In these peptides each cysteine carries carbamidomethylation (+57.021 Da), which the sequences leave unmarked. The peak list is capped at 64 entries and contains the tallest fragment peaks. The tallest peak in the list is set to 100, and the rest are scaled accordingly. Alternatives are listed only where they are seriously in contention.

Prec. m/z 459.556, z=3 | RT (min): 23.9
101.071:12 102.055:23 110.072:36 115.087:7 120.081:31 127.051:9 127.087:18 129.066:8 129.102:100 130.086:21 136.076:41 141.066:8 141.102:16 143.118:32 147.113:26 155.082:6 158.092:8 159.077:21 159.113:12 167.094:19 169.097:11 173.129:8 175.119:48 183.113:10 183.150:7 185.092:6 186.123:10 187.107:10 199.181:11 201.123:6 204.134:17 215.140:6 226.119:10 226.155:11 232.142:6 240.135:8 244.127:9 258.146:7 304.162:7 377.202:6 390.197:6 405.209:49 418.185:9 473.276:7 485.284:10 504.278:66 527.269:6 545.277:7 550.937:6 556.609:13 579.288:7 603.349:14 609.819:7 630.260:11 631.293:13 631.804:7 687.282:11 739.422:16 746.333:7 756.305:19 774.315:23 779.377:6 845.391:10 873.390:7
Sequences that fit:
1. [+43.0058]-MRSPDGSVVTER (more likely than not, 75%)
Observed mass: 1375.646 Da
What each peak is:
mz,ion
102.055,Imm-E
158.092,y1-NH3
175.119,y1
244.127,y4-NH3 2+
304.162,y2
390.197,a3
405.209,y3
418.185,b3
504.278,y4
603.349,y5
630.260,b5
687.282,b6
756.305,b7-H2O
774.315,b7
845.391,y8-NH3
873.390,b8

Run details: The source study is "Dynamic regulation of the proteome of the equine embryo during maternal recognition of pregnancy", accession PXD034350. Sample from Equus caballus. Recorded for this sample: material: embryo (conceptus). The protease used was trypsin. These are HCD spectra acquired on Q Exactive HF.